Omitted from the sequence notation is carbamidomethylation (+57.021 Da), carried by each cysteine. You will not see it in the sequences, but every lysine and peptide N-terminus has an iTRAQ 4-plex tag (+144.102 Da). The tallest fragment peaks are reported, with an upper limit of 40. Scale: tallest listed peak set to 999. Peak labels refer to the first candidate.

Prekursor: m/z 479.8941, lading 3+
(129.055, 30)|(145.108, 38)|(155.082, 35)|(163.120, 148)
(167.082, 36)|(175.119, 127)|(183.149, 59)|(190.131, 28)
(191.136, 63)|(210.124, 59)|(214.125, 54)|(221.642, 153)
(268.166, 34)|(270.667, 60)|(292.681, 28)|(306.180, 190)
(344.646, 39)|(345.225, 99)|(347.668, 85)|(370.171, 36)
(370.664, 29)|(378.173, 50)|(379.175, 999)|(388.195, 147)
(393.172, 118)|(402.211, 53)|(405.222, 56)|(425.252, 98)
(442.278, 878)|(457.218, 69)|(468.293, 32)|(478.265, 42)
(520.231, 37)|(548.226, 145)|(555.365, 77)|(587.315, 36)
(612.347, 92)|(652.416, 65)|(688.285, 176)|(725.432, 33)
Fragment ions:
175.119	y1
345.225	y3
442.278	y4
221.642	y4++
555.365	y5
652.416	y6
388.195	b3
548.226	b4
425.252	y4-NH3
688.285	b6-H3PO4
520.231	a4
155.082	int(PG)
268.166	int(LPG)
145.108	intact tag
Top hit: GGECAS[+79.9663]PLPGLR
Probability: 0.99
Modified residues: phosphorylation on S6
Chemical formula: C54[13C]3H97N17[15N]O21PS
Calculated mass: 1436.6605 Da
Error: -0.0 ppm
Backbone bonds with an ion: 7 of 11
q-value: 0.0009
Measured neutral mass: 1436.660 Da
Residues the ladder does not order: G1-E3, A5-S6, G10-L11

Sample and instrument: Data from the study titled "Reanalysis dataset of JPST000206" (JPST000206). The sample analysed here came from Homo sapiens. Conditions of this sample: strain: HCT116; material: cells; extract: IMAC phosphopeptide enrichment; itraq mix: metastatic clone (116, 117) and non-metastatic parent clone (114, 115). Protease used: trypsin. Source instrument: LTQ Orbitrap Velos.